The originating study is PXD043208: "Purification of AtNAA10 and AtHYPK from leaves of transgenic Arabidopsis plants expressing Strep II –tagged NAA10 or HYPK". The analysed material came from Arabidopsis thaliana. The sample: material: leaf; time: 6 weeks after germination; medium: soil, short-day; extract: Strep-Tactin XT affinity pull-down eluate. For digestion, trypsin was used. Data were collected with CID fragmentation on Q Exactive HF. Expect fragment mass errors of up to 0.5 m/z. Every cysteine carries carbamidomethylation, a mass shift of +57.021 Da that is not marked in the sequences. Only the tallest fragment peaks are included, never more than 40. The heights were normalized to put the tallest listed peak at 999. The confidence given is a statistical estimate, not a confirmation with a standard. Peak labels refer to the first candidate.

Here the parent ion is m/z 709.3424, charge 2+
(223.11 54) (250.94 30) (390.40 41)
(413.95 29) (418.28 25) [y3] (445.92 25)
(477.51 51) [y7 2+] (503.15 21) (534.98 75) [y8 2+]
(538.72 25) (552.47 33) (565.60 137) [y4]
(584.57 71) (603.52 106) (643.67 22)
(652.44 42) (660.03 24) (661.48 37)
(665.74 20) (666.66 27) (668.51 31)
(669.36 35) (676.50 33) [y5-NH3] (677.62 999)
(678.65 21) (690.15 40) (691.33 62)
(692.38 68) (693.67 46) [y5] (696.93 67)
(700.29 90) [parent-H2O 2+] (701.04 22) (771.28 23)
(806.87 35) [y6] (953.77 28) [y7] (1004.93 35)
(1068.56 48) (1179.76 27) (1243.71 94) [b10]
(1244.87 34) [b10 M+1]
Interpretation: SYVDM[Oxidation]LKFQDR
Confidence in the match: 99%
Modified residues: oxidation on M5; Molecular formula: C62H96N16O20S; Precursor mass error: -0.4 ppm; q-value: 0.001; Measured neutral mass: 1416.670 Da; Residues the ladder does not order: S1-V3, Q9-D10